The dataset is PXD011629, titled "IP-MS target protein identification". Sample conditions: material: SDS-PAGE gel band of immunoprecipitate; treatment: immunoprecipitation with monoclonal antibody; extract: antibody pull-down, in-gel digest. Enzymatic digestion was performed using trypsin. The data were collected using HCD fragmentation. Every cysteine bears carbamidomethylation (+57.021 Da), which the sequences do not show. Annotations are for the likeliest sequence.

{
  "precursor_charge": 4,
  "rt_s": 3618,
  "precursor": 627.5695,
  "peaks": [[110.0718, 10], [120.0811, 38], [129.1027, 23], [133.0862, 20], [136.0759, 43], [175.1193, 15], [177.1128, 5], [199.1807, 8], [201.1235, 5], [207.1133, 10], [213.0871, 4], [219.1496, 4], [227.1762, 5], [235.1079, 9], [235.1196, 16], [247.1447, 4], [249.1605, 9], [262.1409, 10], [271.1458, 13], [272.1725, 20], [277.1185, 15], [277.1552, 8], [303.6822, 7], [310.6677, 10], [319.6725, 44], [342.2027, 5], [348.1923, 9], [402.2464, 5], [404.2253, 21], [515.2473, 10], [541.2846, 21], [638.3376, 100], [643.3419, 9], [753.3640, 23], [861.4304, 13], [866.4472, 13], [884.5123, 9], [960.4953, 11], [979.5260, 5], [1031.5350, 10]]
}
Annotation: 175.1193: y(1) +R; 404.2253: y(3) +TQ; 541.2846: y(4) +H; 271.1458: y(4)++; 638.3376: y(5) +P; 319.6725: y(5)++; 753.3640: y(6) +D; 866.4472: y(7) +I; 979.5260: y(8) +L; 515.2473: b(5); 643.3419: b(6) +K; 262.1409: y(4)-H2O++; 310.6677: y(5)-H2O++; 199.1807: int LI-CO; 207.1133: int AY-CO; 213.0871: int DP; 219.1496: int FV-CO; 227.1762: int LI; 235.1079: int AY; 235.1196: int PH; 247.1447: int FV; 249.1605: int YL-CO; 277.1185: int FE; 277.1552: int YL; 342.2027: int LID; 348.1923: int AYL; 110.0718: imm(H); 120.0811: imm(F); 136.0759: imm(Y)
Sequence: KGDDVKFEEFVAYLIDPHTQR
Conf.: 90%
Alternative assignments: -
PTMs: none
Chemical formula: C114H171N29O35
Precursor error: -0.1 ppm
Intensity explained: 79%
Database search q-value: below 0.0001
Source protein: Carbohydrate sulfotransferase 11 (CHST11, Q9NPF2)
Residues: 231-251
Precursor neutral mass: 2506.249 Da